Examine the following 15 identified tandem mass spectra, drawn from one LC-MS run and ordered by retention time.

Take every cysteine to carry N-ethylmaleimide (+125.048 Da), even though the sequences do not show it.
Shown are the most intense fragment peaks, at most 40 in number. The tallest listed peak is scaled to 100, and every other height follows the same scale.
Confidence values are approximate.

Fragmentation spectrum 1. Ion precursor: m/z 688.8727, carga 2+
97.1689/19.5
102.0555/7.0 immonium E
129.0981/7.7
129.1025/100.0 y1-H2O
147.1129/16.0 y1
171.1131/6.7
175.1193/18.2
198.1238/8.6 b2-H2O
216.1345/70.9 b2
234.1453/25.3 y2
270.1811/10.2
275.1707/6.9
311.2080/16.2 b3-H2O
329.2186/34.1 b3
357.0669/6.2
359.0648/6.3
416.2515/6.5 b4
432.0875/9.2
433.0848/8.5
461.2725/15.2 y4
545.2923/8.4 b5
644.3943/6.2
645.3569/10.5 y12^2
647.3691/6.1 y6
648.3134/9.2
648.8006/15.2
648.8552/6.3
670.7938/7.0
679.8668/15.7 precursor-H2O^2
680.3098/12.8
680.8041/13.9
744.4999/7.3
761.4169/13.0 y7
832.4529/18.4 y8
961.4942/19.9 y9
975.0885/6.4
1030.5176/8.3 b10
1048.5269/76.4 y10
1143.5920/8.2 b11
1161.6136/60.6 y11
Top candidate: SKLSEANSVNLSK (99%)
PTMs: none | Formula: C57H101N17O22 | Bonds covered: 11 of 12

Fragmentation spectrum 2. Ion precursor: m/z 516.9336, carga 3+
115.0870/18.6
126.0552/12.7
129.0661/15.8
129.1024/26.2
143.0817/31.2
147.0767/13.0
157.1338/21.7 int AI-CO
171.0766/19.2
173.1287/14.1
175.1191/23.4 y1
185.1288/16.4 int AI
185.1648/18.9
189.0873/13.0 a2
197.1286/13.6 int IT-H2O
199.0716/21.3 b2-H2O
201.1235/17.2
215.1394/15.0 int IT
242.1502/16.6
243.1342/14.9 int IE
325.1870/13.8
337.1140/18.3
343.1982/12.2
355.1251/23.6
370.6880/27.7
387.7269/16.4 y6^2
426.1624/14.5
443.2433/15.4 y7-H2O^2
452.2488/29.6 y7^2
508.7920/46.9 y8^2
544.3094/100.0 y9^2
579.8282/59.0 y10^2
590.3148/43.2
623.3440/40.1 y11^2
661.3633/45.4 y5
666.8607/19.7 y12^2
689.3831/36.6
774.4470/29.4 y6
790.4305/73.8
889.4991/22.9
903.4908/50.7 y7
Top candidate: ESSSAAIEITQKER (99%)
PTMs: none | Formula: C63H109N19O26 | Bonds covered: 9 of 13
Probably mixed in: AAVTVAVTGDK (2+, m/z 516.29): b2 143.08 | b3 242.15 | b4 343.20 | y6 590.31 | y7 689.38 | y8 790.43 | y9 889.50

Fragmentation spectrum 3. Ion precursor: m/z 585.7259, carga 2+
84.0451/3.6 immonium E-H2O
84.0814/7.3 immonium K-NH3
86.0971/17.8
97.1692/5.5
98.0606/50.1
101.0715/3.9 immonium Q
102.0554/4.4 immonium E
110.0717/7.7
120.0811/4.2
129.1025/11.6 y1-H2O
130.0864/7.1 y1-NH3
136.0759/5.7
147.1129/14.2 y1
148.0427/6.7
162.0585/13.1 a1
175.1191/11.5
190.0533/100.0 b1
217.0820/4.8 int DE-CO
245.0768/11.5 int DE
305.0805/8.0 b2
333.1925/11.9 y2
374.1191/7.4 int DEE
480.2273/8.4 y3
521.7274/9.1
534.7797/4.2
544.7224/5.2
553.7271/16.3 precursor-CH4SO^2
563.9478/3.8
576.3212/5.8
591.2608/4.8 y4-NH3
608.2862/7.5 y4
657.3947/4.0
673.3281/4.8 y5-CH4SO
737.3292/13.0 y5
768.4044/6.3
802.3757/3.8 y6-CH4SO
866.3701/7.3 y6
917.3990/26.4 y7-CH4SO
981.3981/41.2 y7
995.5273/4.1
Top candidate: (ac)-M(ox)DEEQM(ox)WK (99%)
PTMs: acetylation on the N-terminus, oxidation on M1 and oxidation on M6 | Formula: C48H71N11O19S2 | Bonds covered: 7 of 7

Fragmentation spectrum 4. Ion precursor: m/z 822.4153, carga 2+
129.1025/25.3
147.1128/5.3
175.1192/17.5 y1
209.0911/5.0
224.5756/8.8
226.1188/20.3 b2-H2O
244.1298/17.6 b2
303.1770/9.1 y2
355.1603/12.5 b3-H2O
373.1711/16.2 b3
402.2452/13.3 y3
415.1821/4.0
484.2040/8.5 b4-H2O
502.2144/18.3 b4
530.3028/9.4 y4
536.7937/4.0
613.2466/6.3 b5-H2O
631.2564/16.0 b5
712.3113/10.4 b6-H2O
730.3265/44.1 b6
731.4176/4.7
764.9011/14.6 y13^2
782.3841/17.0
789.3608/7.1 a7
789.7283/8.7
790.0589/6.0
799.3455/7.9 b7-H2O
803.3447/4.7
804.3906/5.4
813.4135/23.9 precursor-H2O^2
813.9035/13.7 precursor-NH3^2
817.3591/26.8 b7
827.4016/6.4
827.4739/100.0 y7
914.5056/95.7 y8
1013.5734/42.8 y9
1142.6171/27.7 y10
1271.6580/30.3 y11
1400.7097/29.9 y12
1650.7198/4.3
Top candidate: DKEEEVSPSLQVQR (99%)
PTMs: none | Formula: C68H114N20O27 | Bonds covered: 11 of 13

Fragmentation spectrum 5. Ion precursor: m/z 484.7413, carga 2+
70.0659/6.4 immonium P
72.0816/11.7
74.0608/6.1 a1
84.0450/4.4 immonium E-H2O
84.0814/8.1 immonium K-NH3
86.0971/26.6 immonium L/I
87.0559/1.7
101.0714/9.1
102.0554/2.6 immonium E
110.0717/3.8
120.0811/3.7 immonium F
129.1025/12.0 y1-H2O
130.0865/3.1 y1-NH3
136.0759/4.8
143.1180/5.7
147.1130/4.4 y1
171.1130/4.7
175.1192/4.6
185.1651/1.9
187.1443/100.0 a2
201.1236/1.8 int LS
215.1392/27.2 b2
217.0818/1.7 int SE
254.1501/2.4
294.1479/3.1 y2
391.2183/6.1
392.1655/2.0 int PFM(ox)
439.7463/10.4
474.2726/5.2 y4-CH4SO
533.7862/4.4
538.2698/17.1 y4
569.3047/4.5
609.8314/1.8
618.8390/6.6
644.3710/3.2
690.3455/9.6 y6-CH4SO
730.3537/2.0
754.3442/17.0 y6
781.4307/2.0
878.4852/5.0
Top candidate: TLSEPFM(ox)K (99%)
PTMs: oxidation on M7 | Formula: C43H69N9O14S | Bonds covered: 4 of 7

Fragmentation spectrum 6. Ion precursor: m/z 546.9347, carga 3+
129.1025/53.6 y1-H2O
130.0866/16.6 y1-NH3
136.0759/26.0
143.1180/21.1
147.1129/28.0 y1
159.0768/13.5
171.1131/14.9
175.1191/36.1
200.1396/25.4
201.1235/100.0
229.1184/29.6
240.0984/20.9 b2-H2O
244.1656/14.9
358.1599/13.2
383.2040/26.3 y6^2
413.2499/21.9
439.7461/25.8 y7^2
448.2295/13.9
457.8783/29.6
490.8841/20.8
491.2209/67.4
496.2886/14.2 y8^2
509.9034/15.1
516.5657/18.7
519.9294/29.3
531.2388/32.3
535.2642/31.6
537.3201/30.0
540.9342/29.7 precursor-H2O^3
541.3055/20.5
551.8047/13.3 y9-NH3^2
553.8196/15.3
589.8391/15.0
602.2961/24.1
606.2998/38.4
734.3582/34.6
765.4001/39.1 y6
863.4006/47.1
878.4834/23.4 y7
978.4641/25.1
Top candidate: QEDM(ox)QIISNRFNK (90%)
PTMs: oxidation on M4 | Formula: C68H111N21O24S | Bonds covered: 4 of 12

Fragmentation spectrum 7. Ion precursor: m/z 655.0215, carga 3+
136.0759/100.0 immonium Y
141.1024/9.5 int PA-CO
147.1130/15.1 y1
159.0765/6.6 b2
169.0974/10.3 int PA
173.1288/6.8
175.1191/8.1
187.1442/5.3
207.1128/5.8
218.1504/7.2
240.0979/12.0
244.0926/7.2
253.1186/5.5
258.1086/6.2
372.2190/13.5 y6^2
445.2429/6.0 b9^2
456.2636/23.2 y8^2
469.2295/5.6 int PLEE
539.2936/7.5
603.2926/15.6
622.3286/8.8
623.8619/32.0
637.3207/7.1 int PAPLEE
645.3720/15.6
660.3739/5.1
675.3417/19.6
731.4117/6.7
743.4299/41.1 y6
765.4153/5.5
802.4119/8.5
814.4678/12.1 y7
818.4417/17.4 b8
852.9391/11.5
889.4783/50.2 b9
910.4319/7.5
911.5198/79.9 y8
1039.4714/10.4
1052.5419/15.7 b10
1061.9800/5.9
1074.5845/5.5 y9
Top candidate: SAAKPSLYAYPAPLEEKK (90%)
PTMs: none | Formula: C91H143N21O27 | Bonds covered: 7 of 17

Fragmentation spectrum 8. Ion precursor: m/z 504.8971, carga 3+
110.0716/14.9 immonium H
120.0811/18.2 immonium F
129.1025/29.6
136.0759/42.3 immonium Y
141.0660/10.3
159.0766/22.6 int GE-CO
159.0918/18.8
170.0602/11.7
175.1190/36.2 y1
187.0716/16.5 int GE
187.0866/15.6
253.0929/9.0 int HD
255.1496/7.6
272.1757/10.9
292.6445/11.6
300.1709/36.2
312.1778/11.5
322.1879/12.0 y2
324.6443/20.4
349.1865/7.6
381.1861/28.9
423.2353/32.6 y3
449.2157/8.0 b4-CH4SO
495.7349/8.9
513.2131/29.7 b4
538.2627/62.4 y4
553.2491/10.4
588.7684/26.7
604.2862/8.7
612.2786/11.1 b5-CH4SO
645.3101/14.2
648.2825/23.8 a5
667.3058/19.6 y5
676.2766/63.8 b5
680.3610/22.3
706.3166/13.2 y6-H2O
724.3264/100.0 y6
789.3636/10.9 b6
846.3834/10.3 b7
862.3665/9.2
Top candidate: M(ox)LHDYIGEDTFR (99%)
PTMs: oxidation on M1 | Formula: C66H97N17O22S | Bonds covered: 8 of 11

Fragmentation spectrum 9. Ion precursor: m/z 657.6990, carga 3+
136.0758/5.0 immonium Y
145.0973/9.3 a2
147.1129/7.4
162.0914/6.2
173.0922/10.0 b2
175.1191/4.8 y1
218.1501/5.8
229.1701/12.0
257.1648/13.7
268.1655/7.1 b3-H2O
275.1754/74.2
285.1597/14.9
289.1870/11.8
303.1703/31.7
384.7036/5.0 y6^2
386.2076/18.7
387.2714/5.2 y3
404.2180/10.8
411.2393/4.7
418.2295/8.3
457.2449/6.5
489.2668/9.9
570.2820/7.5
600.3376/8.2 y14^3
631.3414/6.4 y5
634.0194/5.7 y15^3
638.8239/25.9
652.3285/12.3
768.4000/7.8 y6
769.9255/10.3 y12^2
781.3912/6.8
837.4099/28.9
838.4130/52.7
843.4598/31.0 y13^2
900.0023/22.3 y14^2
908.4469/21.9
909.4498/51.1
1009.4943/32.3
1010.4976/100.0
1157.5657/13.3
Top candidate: ATLFLRPQIYHEDIVR (90%)
PTMs: none | Formula: C91H143N25O24 | Bonds covered: 8 of 15

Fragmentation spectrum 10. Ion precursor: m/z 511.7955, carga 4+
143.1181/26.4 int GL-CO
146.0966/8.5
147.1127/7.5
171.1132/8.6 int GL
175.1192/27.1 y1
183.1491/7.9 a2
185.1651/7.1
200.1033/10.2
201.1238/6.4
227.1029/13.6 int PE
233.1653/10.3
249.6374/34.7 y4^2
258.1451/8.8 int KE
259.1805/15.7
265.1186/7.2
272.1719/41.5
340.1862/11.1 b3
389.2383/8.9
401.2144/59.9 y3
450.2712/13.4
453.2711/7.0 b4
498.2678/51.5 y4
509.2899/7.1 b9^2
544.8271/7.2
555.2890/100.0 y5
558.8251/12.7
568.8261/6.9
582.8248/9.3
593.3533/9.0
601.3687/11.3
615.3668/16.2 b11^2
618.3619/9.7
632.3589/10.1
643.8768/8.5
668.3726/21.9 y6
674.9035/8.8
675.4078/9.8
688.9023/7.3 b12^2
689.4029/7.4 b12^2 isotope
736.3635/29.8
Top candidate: LPELLHKEGLVFLGPPER (99%)
PTMs: none | Formula: C96H154N24O25 | Bonds covered: 9 of 17

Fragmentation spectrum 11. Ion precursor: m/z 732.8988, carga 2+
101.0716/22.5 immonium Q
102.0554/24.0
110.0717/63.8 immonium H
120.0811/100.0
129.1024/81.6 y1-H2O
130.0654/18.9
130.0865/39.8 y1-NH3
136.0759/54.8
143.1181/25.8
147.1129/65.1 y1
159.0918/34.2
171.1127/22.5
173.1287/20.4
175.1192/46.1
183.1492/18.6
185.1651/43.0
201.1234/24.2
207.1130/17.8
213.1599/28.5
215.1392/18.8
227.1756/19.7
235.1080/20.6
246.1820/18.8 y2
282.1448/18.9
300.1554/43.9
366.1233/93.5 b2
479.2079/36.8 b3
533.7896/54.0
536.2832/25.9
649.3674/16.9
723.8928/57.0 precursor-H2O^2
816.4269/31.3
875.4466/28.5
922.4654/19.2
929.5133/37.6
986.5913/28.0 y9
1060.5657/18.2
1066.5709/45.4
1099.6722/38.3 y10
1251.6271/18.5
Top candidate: CHLQAILDSLVK (90%)
PTMs: only the fixed ones | Formula: C65H109N17O19S | Bonds covered: 4 of 11

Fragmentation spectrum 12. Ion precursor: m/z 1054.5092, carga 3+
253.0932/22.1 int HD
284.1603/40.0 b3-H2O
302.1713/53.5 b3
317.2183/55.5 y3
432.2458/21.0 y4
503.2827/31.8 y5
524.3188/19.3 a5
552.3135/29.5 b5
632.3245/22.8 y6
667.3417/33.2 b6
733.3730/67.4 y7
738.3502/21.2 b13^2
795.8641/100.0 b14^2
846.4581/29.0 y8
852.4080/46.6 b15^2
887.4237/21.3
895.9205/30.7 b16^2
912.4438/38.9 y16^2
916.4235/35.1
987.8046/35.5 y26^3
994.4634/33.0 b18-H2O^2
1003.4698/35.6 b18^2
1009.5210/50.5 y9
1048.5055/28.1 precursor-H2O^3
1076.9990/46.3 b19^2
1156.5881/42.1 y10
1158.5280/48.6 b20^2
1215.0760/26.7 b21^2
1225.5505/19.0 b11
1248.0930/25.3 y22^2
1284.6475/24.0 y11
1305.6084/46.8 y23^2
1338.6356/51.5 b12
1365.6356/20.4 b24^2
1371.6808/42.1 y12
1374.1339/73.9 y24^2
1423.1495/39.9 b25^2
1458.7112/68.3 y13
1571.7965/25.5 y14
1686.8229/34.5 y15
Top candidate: SITLHDTATCGLHDLSSQFYLTEADIGK (99%)
PTMs: only the fixed ones | Formula: C138H213N35O48S | Bonds covered: 20 of 27

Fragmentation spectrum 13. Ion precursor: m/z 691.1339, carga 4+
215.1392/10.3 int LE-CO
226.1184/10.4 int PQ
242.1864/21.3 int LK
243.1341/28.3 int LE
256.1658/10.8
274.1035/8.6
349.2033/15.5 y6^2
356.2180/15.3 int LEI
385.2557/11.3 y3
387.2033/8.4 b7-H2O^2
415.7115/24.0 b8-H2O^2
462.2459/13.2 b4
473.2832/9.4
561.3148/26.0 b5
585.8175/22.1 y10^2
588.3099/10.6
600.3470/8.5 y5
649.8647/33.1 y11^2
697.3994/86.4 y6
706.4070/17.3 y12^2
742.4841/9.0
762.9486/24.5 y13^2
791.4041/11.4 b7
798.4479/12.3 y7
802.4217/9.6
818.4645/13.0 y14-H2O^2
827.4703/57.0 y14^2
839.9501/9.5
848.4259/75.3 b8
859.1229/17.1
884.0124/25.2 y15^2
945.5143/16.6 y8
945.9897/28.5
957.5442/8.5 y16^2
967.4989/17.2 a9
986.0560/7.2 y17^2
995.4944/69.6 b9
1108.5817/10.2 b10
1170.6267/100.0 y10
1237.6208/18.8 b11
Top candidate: RASFVETGFLEILKPQFTPSQPLR (99%)
PTMs: none | Formula: C128H201N33O35 | Bonds covered: 15 of 23

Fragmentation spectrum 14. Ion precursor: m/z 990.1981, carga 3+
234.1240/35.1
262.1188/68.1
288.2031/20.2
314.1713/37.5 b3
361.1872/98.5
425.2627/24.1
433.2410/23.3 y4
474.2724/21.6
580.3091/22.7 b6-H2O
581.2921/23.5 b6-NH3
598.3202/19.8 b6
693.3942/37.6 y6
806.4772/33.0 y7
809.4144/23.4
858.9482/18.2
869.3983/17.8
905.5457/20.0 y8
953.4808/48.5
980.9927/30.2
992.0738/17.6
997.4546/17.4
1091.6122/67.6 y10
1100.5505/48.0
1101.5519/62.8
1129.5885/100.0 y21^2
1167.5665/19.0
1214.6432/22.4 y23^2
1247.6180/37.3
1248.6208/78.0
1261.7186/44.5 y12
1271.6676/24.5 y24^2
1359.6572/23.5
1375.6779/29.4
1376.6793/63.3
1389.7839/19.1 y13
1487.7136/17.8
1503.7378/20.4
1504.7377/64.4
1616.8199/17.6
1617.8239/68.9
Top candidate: EAILNGLPEEKENAAQGLGEVIFLTNAK (90%)
PTMs: none | Formula: C131H214N34O44 | Bonds covered: 12 of 27

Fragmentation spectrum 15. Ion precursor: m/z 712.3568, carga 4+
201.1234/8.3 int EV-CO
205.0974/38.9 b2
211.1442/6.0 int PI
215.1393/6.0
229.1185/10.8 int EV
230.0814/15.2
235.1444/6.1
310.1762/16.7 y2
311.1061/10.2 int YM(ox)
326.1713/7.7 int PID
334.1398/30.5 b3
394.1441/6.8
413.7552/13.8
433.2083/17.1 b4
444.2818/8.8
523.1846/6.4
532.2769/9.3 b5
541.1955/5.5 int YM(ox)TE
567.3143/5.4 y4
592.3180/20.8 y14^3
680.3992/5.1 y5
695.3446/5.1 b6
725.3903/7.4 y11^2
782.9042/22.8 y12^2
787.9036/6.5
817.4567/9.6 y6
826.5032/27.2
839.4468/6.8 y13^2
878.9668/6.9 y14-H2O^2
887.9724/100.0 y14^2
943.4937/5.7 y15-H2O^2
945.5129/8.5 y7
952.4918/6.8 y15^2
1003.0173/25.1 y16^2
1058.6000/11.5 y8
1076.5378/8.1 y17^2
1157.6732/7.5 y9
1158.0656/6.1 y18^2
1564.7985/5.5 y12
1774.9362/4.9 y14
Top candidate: GFEVVYM(ox)TEPIDEYVIQHLKEYK (99%)
PTMs: oxidation on M7 | Formula: C132H196N28O40S | Bonds covered: 18 of 22

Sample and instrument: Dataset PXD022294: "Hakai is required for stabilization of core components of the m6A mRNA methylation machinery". The sample comes from Drosophila melanogaster. Recorded for this sample: strain: S2R+; material: cells; genotype: control knockdown (lacZ dsRNA). Enzyme: trypsin. Mass spectrometer Q Exactive Plus, fragmentation HCD.